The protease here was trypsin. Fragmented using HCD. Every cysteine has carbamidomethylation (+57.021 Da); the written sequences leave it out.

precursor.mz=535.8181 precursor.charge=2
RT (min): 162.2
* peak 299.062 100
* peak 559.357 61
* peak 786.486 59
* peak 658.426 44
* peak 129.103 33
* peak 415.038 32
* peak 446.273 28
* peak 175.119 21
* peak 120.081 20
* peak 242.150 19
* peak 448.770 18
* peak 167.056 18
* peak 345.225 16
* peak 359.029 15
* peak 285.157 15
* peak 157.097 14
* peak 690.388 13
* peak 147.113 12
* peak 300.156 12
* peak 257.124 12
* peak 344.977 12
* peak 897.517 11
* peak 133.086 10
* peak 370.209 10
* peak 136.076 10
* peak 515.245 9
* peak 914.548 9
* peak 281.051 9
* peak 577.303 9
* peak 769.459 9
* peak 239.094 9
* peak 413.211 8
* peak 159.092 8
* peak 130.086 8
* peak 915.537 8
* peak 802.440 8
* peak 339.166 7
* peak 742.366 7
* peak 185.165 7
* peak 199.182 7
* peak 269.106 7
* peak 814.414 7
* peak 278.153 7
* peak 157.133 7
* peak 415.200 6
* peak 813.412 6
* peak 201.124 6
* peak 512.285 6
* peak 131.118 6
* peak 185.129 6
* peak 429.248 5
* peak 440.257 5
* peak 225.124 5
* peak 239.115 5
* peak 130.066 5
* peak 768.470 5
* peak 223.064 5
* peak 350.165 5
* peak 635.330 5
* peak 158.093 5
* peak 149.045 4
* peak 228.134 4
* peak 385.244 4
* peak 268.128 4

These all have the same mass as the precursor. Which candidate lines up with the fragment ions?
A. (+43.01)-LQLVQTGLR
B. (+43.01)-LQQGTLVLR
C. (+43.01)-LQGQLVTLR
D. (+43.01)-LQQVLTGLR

Result: D, (+43.01)-LQQVLTGLR. The b and y ions that match come to 7 for A, 7 for B, 5 for C and 11 for D.

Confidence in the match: 99%
Peak labels:
y1: 175.12
y3: 345.23
y4: 446.27
y5: 559.36
y6: 658.43
y7: 786.49
y8: 914.55
b1: 157.10
b2: 285.16
b3: 413.21
b4: 512.29
y1-17: 158.09
y4-17: 429.25
y7-18: 768.47
y7-17: 769.46
y8-17: 897.52
y8-18^2: 448.77
b2-17: 268.13
a1: 129.10
QV internal: 228.13
QQ internal: 257.12
LTGL internal: 385.24